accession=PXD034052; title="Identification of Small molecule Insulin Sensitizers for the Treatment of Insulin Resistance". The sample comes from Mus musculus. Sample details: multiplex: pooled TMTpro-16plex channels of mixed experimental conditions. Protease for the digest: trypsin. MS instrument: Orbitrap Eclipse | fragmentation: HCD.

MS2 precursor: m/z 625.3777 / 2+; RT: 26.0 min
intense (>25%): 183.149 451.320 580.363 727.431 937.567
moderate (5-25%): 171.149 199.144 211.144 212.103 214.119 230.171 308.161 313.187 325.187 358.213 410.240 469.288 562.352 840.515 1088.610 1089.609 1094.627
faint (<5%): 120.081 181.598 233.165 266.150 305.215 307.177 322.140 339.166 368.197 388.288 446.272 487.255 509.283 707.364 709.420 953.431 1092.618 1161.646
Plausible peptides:
1. VVNPLFEK[TMTpro] (firm, 99%)
Chemical formula: C53[13C]7H97N11[15N]2O15
Theoretical neutral mass: 1248.7403 Da
Mass error: +0.5 ppm
Taxon: Mus musculus
Precursor neutral mass: 1248.741 Da
Order not fixed by the main ion series: none
Fragment annotation:
  727.431 y3
  580.363 y2
  451.320 y1
  937.567 y5
  183.149 internal PL-CO
  171.149 a2
  840.515 y4
  199.144 b2
  211.144 internal PL
  325.187 internal NPL
  313.187 b3
  469.288 y5++
  562.352 y2-H2O
  212.103 internal NP
  358.213 internal PLF
  410.240 b4
  214.119 internal VN
  305.215 tag ion
  120.081 imm(F)
  487.255 internal PLFE
  709.420 y3-H2O